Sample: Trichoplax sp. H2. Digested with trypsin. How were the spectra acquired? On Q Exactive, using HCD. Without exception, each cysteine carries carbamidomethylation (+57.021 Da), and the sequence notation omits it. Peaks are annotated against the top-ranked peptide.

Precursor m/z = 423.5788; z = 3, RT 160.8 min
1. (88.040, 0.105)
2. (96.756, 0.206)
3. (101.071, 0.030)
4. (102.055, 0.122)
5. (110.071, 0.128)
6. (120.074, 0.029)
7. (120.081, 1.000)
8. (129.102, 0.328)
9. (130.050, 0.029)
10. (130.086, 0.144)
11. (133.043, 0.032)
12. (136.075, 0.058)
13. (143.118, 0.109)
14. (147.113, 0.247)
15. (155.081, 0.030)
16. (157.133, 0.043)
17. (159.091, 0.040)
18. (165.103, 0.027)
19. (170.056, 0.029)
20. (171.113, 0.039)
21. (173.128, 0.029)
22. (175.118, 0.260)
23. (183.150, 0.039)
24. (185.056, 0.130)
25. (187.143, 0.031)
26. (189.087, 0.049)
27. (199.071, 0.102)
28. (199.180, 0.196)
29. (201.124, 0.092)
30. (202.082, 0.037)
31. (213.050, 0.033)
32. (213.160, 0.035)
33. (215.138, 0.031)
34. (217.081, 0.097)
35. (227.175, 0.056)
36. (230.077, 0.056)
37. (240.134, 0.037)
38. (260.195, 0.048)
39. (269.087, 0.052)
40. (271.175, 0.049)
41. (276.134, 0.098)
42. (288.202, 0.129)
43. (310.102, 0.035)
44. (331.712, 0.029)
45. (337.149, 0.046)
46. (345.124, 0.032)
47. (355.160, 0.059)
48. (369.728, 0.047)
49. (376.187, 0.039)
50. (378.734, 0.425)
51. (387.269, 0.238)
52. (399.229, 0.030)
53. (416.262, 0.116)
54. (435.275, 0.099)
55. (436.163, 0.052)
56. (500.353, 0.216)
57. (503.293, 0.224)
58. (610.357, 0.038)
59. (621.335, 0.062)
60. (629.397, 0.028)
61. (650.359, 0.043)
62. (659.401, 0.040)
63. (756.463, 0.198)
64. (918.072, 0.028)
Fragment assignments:
- y1 +K, 147.113
- y6, 659.401
- y7 +P, 756.463
- y7^2+, 378.734
- y8^2+ +I, 435.275
- b2 +DN, 230.077
- y1-18, 129.102
- y1-17, 130.086
- y7-18^2+, 369.728
- b2-17, 213.050
- b3-18, 269.087
- a1, 88.040
- a2, 202.082
- internal-PGIKVD, 610.357
Peptide call: DNGIIPGIKVDK (very likely, 90%)
Modifications: none | Molecular formula: C56H97N15O18 | Monoisotopic mass: 1267.7136 Da | Mass error: +0.8 ppm | Explained intensity: 28% | Cleavages seen: 5 of 11 | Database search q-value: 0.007 | Neutral mass: 1267.715 Da
Likely also present: FQCPSFSQIR (3+, m/z 423.87): y1 175.118, b2 276.134, y2 288.202, y3 416.262, b3 436.163, y4 503.293, y5 650.359